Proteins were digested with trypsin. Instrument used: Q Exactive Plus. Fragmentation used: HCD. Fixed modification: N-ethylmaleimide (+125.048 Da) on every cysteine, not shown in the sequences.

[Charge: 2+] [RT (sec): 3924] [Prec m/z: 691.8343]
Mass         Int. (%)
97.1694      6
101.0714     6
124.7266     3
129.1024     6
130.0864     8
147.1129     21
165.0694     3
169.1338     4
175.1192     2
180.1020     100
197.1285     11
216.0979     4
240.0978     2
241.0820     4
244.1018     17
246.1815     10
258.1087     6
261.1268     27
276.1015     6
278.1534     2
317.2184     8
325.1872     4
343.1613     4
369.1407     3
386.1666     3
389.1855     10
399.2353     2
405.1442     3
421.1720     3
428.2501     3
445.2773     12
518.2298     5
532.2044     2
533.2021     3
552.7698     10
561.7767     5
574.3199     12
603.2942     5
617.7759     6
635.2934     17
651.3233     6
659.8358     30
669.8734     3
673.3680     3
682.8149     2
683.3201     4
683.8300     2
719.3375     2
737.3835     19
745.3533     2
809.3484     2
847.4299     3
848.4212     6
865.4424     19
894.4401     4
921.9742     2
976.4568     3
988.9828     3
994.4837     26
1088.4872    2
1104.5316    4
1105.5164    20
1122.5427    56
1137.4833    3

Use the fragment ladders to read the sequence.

Neutral precursor mass: 1381.654 Da, from m/z 691.8343 at charge 2+.

The y series is read from the C-terminus and starts from water plus a proton (19.018):
y1 147.1129: +128.0951 = K
y2 246.1815: +99.0686 = V
y3 317.2184: +71.0369 = A
y4 445.2773: +128.0589 = Q
y5 574.3199: +129.0426 = E
y6 737.3835: +163.0636 = Y
y7 865.4424: +128.0589 = Q
y8 994.4837: +129.0413 = E
y9 1122.5427: +128.0590 = Q
Subtract the last y ion from the whole peptide (MH+): 260.12 = a gap consistent with L/I + M(+15.99), or P + Y

b series, N-terminal residue first, counted from a proton (1.007):
b2 261.1268: +260.1195 = a gap consistent with L/I + M(+15.99), or P + Y
b3 389.1855: +128.0587 = Q
b4 518.2298: +129.0443 = E
b6 809.3484: +291.1186 = a gap consistent with Q + Y
b(n) 1137.4833: +328.1349 = a gap, not read here
Difference between MH+ less water and the last b ion: 227.17 = a gap consistent with K + V

Sequence with mass gaps: [gap 260.1195]QEQYEQAVK.

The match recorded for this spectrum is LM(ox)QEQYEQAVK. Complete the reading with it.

260.1195: LM(ox), 260.119 by calculation
Its calculated mass is 1381.655 Da, and the precursor gives 1381.654.

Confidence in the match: 99%
Fragment annotation: 147.1129 is y1+; 246.1815 is y2+; 317.2184 is y3+; 445.2773 is y4+; 574.3199 is y5+; 737.3835 is y6+; 865.4424 is y7+; 994.4837 is y8+; 1122.5427 is y9+; 561.7767 is y9++; 635.2934 is y10++; 261.1268 is b2+; 389.1855 is b3+; 518.2298 is b4+; 809.3484 is b6+; 1137.4833 is b9+; 129.1024 is y1-H2O+; 130.0864 is y1-NH3+; 428.2501 is y4-NH3+; 847.4299 is y7-H2O+; 848.4212 is y7-NH3+; 1104.5316 is y9-H2O+; 1105.5164 is y9-NH3+; 552.7698 is y9-H2O++; 603.2942 is y10-CH4SO++; 197.1285 is b2-CH4SO+; 325.1872 is b3-CH4SO+; 745.3533 is b6-CH4SO+; 659.8358 is parent-CH4SO++; 683.3201 is parent-NH3++; 240.0978 is internal-QE-H2O; 258.1087 is internal-QE; 276.1015 is internal-M(ox)Q; 386.1666 is internal-QEQ; 405.1442 is internal-M(ox)QE; 421.1720 is internal-EQY; 533.2021 is internal-M(ox)QEQ; 101.0714 is Q immonium